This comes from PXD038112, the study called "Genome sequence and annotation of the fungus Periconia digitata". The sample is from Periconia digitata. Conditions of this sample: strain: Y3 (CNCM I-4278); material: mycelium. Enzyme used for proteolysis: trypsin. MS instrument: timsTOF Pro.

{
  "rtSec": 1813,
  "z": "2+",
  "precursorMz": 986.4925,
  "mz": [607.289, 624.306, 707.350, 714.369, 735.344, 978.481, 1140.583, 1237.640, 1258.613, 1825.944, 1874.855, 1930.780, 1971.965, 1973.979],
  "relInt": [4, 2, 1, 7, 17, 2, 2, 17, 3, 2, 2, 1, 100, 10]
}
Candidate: LGIC(cam)YQPPETVPNGDLAK
Confidence: 0.60
Not ruled out: none
Matched peaks:
714.369,y7
1140.583,y11
1237.640,y12
607.289,b5
735.344,b6
1258.613,b11
707.350,a6
1971.965,prec